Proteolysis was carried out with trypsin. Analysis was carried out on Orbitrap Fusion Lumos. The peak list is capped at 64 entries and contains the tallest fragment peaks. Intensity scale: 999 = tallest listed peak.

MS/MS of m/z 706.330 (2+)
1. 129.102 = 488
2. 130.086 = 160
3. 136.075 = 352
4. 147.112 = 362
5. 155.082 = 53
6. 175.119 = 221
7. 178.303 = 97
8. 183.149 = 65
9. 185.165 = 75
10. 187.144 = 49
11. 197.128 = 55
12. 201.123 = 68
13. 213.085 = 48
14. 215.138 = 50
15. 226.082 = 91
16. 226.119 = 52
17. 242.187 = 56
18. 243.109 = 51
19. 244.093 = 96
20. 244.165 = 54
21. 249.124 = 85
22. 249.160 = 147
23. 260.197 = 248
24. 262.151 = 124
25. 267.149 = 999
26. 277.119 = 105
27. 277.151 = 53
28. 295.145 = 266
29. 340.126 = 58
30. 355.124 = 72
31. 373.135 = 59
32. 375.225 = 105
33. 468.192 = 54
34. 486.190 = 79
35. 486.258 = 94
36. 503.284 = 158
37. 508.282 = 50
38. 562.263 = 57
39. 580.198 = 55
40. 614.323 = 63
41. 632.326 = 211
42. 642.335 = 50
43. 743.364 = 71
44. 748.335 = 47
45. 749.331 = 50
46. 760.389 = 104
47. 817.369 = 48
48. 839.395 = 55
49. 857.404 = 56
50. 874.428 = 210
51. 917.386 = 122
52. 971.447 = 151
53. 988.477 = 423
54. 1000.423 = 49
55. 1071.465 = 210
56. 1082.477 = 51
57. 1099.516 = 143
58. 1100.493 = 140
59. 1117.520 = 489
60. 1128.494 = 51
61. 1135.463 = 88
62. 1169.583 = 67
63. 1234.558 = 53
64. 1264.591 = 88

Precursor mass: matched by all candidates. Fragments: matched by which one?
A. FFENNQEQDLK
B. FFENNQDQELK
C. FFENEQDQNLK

Choice A (FFENNQEQDLK). Matched b and y ions per candidate: 11 for A, 9 for B and 7 for C.

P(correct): 0.99
Identified fragments: 147.112: y1, 260.197: y2, 375.225: y3, 503.284: y4, 632.326: y5, 760.389: y6, 874.428: y7, 988.477: y8, 1117.520: y9, 1264.591: y10, 295.145: b2, 129.102: y1-H2O, 130.086: y1-NH3, 242.187: y2-H2O, 486.258: y4-NH3, 614.323: y5-H2O, 743.364: y6-NH3, 857.404: y7-NH3, 971.447: y8-NH3, 1099.516: y9-H2O, 1100.493: y9-NH3, 267.149: a2, 226.082: internal EN-H2O, 243.109: internal NQ, 244.093: internal EN, 249.124: internal FE-CO, 277.119: internal FE, 355.124: internal EQD-H2O, 373.135: internal EQD